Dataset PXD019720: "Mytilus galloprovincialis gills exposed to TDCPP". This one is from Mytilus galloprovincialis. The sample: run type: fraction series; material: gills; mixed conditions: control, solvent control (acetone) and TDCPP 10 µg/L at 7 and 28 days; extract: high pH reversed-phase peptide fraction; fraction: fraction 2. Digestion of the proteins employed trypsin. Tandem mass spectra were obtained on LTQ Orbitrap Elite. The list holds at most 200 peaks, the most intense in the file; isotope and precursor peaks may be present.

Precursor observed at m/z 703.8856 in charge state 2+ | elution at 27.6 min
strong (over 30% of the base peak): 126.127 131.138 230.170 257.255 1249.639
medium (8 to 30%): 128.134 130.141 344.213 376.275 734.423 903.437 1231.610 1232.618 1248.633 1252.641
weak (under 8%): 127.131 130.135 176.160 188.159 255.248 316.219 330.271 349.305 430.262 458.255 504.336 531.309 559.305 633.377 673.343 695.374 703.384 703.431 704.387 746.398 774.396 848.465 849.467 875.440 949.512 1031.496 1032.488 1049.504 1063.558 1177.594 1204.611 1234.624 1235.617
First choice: [TMT6plex]-NNTNTEQK[TMT6plex] (confidence 0.99)
Modifications: a TMT 6/10/11-plex tag on the N-terminus and a TMT 6/10/11-plex tag on K8; Formula: C52[13C]8H101N15[15N]2O21; Theoretical neutral mass: 1405.7567 Da; Error: -0.0 ppm; Intensity explained: 55%; Protein: Beta/gamma crystallin 'Greek key' domain-containing protein (MGAL_10B016810, A0A8B6BM26); Position in protein: 228-235; Protein's organism: Mytilus galloprovincialis; Observed mass: 1405.757 Da; Order not shown by the fragments: none
Peak annotations: 126.127 is reporter ion, 127.131 is reporter ion, 128.134 is reporter ion, 130.135 is reporter ion, 130.141 is reporter ion, 131.138 is reporter ion, 230.170 is intact tag, 316.219 is a1, 344.213 is b1, 376.275 is y1, 430.262 is a2, 458.255 is b2, 504.336 is y2, 531.309 is a3, 559.305 is b3, 633.377 is y3, 673.343 is b4, 695.374 is prec-17^2+, 734.423 is y4, 746.398 is a5, 774.396 is b5, 848.465 is y5, 849.467 is y5 13C, 875.440 is a6, 903.437 is b6, 949.512 is y6, 1031.496 is b7, 1063.558 is y7